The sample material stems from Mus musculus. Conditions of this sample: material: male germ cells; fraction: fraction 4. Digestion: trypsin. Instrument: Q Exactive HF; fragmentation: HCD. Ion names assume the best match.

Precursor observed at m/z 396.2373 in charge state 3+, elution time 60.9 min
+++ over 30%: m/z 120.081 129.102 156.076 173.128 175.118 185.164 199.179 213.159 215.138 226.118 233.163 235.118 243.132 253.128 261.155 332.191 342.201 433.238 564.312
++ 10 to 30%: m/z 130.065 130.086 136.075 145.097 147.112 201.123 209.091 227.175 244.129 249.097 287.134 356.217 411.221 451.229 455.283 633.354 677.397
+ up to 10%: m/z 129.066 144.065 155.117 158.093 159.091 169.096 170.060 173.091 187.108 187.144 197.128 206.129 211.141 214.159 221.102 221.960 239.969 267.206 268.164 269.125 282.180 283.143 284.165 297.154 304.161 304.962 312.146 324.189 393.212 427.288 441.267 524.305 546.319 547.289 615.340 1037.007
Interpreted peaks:
ion	m/z
y_1-H2O	129.102
y_1-NH3	130.086
y_1	147.112
a_2	185.164
b_2	213.159
y_2-NH3	244.129
y_2	261.155
internal TAN-H2O	269.125
internal TAN	287.134
b_3-H2O	324.189
y_3	332.191
b_3	342.201
internal LEL	356.217
a_4	427.288
y_4	433.238
b_4	455.283
y_5	546.319
y_6-H2O	615.340
y_6	633.354
Suggested sequence: VLELVSITANK
Assignment confidence: high
PTMs: none; Molecular formula: C53H95N13O17; Theoretical neutral mass: 1185.6969 Da; Share of listed intensity explained: 39%; Bonds covered: 9 of 10; Neutral mass: 1185.690 Da